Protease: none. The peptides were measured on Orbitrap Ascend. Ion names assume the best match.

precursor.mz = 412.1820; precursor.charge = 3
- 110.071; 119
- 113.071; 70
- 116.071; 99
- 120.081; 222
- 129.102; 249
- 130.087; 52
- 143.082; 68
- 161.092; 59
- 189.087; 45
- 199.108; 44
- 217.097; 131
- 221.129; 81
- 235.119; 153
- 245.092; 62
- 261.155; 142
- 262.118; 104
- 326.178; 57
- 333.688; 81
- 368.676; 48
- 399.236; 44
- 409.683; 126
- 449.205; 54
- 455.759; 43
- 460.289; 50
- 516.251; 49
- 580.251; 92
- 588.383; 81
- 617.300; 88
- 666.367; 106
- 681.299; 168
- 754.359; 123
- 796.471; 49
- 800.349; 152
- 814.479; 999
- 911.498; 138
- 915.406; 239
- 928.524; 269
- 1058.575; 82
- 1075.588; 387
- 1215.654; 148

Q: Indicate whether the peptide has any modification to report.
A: Yes, record oxidation on M9.

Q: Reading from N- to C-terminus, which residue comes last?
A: R (arginine).

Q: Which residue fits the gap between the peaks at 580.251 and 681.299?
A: Between the peaks lies a gap of 101.048, matching threonine (T), for which the residue mass is 101.048.

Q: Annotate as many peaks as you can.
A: 580.251 = y5, 681.299 = y6 +T, 409.683 = y7++ +H, 915.406 = y8 +P, 189.087 = b2 +ST, 516.251 = y5-CH4SO, 617.300 = y6-CH4SO, 754.359 = y7-CH4SO, 800.349 = y7-H2O, 449.205 = y8-H2O++, 161.092 = a2, 110.071 = imm H

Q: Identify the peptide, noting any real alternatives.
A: STMPHTSGM[Oxidation]NR
How sure: very strong
Likely interfering peptide: GTFNPEKGKQK (3+), giving 460.289 = y4, 588.383 = y5, 814.479 = y7, 928.524 = y8, 1075.588 = y9